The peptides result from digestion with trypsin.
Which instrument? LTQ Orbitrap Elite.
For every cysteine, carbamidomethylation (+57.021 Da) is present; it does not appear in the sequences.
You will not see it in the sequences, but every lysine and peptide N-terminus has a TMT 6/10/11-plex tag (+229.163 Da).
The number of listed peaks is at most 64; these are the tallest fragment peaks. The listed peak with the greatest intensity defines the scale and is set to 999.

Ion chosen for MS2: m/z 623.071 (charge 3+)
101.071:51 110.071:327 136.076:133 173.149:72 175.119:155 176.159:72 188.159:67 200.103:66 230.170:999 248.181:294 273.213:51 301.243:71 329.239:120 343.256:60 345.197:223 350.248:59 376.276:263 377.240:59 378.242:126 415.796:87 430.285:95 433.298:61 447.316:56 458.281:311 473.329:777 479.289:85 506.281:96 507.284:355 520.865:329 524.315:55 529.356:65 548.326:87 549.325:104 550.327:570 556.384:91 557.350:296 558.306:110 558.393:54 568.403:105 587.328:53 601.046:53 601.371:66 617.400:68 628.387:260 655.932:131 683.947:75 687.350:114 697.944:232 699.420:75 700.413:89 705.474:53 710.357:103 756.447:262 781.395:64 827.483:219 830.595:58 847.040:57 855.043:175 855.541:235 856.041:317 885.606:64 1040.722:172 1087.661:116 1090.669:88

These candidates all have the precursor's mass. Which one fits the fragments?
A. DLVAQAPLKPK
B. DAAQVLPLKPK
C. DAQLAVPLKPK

A (DLVAQAPLKPK). A count of matched b and y ions gives 14 for A, 9 for B and 9 for C.

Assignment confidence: secure, 99%
Assignments: 376.276: y1; 473.329: y2; 415.796: y3 2+; 1040.722: y5; 520.865: y5 2+; 556.384: y6 2+; 655.932: y8 2+; 345.197: b1; 458.281: b2; 557.350: b3; 628.387: b4; 756.447: b5; 827.483: b6; 697.944: b9 2+; 430.285: a2; 529.356: a3; 617.400: precursor-NH3 3+; 568.403: int PLK; 101.071: immonium Q; 230.170: tag ion